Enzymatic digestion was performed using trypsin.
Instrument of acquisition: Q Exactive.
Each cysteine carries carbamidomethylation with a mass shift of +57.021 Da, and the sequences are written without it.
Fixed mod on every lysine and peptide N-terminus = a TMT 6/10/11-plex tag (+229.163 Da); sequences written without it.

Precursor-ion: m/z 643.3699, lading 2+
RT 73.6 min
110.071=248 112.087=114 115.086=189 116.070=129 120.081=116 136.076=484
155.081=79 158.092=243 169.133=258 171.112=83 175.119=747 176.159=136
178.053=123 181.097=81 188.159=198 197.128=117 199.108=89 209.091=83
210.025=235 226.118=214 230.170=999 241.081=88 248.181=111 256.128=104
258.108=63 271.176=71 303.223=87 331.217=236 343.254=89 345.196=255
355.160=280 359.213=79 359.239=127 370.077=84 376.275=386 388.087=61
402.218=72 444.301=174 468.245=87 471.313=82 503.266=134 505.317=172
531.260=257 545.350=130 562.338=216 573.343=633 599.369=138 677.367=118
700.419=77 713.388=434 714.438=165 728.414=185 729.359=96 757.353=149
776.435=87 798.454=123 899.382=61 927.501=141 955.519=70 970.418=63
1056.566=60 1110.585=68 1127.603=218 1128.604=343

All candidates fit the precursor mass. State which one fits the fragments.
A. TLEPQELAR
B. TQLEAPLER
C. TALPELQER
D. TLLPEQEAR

TLEPQELAR, listed as A. Ion types: b and y; matched: 9 for A, 3 for B, 3 for C and 6 for D.

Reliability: 0.99
Identified fragments:
* 230.170 = tag ion
* 175.119 = y1
* 573.343 = b3
* 713.388 = y6
* 355.160 = EPQ internal
* 158.092 = y1-NH3
* 331.217 = b1
* 444.301 = b2
* 927.501 = b6
* 545.350 = a3
* 359.239 = y3
* 798.454 = b5
* 112.087 = immonium R-NH3
* 303.223 = a1
* 468.245 = LEPQ internal
* 955.519 = y8